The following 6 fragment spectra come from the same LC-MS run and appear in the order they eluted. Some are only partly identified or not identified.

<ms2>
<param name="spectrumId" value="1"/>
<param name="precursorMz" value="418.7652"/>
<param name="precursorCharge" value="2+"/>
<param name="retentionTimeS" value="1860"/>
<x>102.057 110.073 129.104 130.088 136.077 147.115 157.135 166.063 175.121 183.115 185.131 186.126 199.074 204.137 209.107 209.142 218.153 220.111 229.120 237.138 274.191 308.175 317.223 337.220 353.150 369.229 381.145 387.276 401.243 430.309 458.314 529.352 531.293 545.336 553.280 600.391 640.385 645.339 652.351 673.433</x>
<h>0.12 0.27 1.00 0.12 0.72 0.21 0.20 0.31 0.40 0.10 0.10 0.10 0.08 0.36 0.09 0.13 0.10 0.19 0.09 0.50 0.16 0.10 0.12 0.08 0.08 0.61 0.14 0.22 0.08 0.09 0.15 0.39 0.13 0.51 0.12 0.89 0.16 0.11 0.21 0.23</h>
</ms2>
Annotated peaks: 175.12 = y1 | 529.35 = y5 | 600.39 = y6 | 369.23 = y7 2+ | 237.14 = b2 | 308.18 = b3 | 209.14 = a2 | 110.07 = imm(H)
Candidate: VHAGLLAR
Estimated confidence: 99%
Molecular formula: C37H65N13O9; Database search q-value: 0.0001

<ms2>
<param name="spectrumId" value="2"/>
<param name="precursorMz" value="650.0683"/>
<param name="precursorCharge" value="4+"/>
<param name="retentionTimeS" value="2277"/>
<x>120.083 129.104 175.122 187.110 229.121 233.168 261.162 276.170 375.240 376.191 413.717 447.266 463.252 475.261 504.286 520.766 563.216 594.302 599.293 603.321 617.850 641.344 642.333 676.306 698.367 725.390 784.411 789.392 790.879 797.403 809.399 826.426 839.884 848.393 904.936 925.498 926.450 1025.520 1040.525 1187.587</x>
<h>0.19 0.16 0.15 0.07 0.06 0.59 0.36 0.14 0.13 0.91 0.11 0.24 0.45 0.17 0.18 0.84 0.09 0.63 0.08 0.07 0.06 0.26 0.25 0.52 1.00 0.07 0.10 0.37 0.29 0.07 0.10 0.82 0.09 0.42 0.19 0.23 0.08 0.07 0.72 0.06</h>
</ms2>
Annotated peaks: 261.16 = y2 | 790.88 = y14 2+ | 848.39 = y15 2+ | 904.94 = y16 2+ | 563.22 = b5 | 676.31 = b6 | 789.39 = b7 | 129.10 = y1-H2O | 839.88 = y15-NH3 2+ | 725.39 = b7-CH4SO
Candidate: M[+15.9949]DKGDIIIDGGNSNYKDNLEQNK
Estimated confidence: 60%

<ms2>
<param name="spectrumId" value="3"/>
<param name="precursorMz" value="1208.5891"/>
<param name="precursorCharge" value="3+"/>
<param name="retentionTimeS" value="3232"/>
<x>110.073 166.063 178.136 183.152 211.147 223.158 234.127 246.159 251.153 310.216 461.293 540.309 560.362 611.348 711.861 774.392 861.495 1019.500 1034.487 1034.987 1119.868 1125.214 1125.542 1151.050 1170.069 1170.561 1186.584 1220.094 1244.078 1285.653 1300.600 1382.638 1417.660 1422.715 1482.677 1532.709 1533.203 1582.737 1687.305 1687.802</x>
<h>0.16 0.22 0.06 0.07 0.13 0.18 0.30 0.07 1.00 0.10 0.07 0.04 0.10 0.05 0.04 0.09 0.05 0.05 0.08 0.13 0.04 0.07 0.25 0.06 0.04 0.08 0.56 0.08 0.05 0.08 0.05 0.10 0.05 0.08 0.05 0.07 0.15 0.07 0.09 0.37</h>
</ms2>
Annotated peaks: 246.16 = y2 | 1186.58 = y11 | 1285.65 = y12 | 1422.72 = y13 | 711.86 = y13 2+ | 1019.50 = y19 2+ | 1300.60 = y24 2+ | 1417.66 = y26 2+ | 1532.71 = y28 2+ | 1687.31 = y31 2+ | 1125.21 = y31 3+ | 251.15 = b2 | 461.29 = b4 | 560.36 = b5 | 861.50 = b8 | 223.16 = a2 | 183.15 = internal PL-CO | 211.15 = internal PL | 310.22 = internal PLV | 540.31 = internal PLVTE | 611.35 = internal PLVTEA | 110.07 = imm(H) | 1125.54 = y31 3+ isotope | 1533.20 = y28 2+ isotope
Candidate: LHPLVTEAYNADFDGDQMAIHVPLSDEAQAEAR
Estimated confidence: 90%
Molecular formula: C157H239N43O54S; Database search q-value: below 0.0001

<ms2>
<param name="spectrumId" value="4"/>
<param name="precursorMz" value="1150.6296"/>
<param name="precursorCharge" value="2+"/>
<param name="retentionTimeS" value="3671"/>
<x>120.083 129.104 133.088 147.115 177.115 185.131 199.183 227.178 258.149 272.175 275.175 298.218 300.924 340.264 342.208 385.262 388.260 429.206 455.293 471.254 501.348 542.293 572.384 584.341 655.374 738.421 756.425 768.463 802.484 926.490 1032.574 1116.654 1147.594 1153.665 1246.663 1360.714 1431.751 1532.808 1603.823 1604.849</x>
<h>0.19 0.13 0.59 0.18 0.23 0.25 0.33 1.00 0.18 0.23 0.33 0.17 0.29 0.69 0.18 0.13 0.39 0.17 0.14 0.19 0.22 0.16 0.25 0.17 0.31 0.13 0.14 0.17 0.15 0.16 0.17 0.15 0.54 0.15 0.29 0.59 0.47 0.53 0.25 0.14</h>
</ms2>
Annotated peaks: 147.12 = y1 | 275.18 = y2 | 388.26 = y3 | 501.35 = y4 | 572.38 = y5 | 802.48 = y7 | 1032.57 = y9 | 1147.59 = y10 | 1246.66 = y11 | 1360.71 = y12 | 1431.75 = y13 | 1532.81 = y14 | 1603.82 = y15 | 227.18 = b2 | 340.26 = b3 | 768.46 = b7 | 1153.67 = b11 | 129.10 = y1-H2O | 258.15 = y2-NH3 | 199.18 = a2 | 185.13 = internal AL | 298.22 = internal ALI | 342.21 = internal ILD | 429.21 = internal LDEA | 455.29 = internal LILD | 471.25 = internal ILDE
Candidate: ILILDEATANVDTETEALIQK
Estimated confidence: 99%
Molecular formula: C100H170N24O37; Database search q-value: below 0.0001

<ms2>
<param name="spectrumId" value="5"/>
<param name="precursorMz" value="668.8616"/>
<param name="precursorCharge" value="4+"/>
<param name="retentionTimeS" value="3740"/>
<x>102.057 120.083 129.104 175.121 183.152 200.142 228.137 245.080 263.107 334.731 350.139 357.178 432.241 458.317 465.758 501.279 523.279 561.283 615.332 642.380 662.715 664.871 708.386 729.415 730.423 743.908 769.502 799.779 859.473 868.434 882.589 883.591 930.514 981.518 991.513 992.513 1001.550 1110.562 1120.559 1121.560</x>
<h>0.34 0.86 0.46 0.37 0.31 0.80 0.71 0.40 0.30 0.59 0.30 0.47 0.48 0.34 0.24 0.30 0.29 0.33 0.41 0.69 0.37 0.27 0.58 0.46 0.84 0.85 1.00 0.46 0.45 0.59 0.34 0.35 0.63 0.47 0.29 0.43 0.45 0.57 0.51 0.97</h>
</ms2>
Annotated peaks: 175.12 = y1 | 730.42 = y6 | 859.47 = y7 | 930.51 = y8 | 465.76 = y8 2+ | 1001.55 = y9 | 501.28 = y9 2+ | 615.33 = y11 2+ | 664.87 = y12 2+ | 708.39 = y13 2+ | 743.91 = y14 2+ | 799.78 = y23 3+ | 200.14 = y3-NH3 2+ | 1120.56 = b23-NH3 2+ | 357.18 = internal DQL | 102.06 = imm(E)
Candidate: AGM[+15.9949]GAEAIKDLLASVDLAAEADQLKR
Estimated confidence: 90%
Molecular formula: C113H194N32O40S; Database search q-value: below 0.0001
Probably mixed in: RFGAPISFDELTPLLVAR (3+), giving 432.24 = b4 | 458.32 = y4 | 642.38 = b6 | 729.42 = b7 | 769.50 = y7 | 882.59 = y8 | 991.51 = b9

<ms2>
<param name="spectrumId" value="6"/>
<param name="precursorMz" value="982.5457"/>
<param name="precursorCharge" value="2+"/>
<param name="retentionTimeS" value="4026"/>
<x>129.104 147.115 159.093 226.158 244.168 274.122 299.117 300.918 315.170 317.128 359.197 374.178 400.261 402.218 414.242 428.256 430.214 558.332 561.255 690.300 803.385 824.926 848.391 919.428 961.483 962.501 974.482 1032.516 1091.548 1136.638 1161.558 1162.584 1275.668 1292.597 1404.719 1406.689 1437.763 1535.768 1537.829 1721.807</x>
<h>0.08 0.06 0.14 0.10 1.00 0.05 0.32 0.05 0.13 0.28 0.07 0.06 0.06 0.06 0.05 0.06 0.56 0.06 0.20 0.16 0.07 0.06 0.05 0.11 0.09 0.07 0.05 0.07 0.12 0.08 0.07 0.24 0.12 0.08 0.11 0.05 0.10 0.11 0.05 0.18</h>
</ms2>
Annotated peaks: 147.12 = y1 | 1136.64 = y10 | 1437.76 = y13 | 315.17 = b3 | 428.26 = b4 | 129.10 = y1-H2O | 400.26 = a4
Candidate: ISNLVDSVLDVYETGVLK
Estimated confidence: 90%
Molecular formula: C88H146N20O30; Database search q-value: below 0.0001

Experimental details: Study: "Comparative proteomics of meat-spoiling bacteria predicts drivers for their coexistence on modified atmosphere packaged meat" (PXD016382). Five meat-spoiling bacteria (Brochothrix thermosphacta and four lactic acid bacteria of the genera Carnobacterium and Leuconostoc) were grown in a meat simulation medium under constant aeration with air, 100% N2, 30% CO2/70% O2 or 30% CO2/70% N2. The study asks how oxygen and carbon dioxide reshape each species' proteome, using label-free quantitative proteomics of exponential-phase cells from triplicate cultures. Sample conditions: material: bacterial cells; medium: meat simulation medium; time: exponential growth phase. Digestion: trypsin. For these measurements the instrument was Q Exactive HF-X and fragmentation was done by HCD.